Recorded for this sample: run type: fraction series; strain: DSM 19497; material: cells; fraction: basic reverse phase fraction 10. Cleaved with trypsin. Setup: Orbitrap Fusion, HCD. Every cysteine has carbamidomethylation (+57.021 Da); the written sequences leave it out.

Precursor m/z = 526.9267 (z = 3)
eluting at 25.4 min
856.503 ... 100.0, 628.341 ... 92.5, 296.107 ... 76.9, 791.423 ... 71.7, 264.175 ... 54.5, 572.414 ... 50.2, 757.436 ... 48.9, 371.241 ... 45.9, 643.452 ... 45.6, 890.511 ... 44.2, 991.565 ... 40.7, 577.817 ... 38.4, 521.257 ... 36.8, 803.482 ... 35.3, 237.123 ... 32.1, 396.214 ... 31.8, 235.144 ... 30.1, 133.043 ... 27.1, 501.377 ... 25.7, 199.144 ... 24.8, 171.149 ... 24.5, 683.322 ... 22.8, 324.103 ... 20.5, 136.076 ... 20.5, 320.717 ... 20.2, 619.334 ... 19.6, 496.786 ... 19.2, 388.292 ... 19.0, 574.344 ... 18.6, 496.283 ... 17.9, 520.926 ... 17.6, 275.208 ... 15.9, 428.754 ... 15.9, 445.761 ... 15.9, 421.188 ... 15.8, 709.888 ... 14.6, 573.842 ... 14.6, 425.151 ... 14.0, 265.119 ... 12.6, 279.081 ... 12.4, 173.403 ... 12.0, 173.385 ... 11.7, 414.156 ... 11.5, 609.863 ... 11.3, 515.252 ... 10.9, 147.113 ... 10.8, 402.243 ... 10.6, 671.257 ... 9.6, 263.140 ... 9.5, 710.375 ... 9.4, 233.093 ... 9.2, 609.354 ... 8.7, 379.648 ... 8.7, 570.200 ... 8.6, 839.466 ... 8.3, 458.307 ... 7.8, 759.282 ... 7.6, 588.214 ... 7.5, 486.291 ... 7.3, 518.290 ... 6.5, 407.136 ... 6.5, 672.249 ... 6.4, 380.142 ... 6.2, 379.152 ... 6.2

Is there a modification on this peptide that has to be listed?
No, none.

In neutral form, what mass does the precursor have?
The m/z less the proton mass (1.00728), all multiplied by 3, is 1577.758 Da.

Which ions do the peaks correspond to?
ion	m/z
y(11)^2+	628.341
a(2)	296.107
y(5)	572.414
y(6)	643.452
y(8)	890.511
y(9)	991.565
y(10)^2+	577.817
prec-NH3^3+	521.257
y(7)	803.482
internal YT-CO	237.123
a(1)	133.043
y(4)	501.377
b(2)	324.103
imm Y	136.076
y(11)-H2O^2+	619.334
y(9)^2+ 13C	496.786
y(3)	388.292
y(9)^2+	496.283
prec-H2O^3+	520.926
y(2)	275.208
y(8)^2+	445.761
b(3)	425.151
internal YT	265.119
y(1)	147.113
y(7)^2+	402.243
b(5)-H2O	671.257
b(4)-H2O	570.200
b(4)	588.214
b(3)-H2O	407.136

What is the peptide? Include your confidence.
CYTYTSCAALLKK, probability 99%

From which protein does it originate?
Leucine-binding protein domain-containing protein (FEAC_21700, A0A0D8FSZ8), residues 371 to 383.

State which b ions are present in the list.
b2, b3 and b4.